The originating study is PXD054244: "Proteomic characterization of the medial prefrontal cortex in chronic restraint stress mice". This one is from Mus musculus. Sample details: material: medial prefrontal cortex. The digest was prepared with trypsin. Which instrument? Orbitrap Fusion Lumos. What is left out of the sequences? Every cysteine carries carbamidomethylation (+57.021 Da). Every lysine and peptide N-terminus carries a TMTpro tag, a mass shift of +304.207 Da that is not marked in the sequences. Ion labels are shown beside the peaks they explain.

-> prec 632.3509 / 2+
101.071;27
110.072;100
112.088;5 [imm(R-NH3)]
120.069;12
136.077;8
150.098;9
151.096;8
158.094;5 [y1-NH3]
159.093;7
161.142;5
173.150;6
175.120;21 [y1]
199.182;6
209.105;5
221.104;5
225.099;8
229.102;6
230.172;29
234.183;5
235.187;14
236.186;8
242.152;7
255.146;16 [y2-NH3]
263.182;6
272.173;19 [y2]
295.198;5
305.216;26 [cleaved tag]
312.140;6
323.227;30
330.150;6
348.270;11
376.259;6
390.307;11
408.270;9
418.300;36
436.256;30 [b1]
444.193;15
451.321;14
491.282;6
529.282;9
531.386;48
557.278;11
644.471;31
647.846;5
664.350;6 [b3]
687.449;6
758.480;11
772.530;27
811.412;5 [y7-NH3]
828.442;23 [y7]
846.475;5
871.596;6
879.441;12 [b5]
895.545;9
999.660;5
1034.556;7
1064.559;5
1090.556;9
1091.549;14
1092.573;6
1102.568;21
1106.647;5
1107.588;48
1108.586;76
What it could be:
1. MPMTNIPR | 90%
Mods: only the fixed ones
Formula: C48[13C]7H95N13[15N]2O14S2
Calculated monoisotopic mass: 1262.6800 Da
Precursor mass error: +5.7 ppm
Share of listed intensity explained: 17%
Organism: Mus musculus
Order not shown by the fragments: P2-M3, T4-N5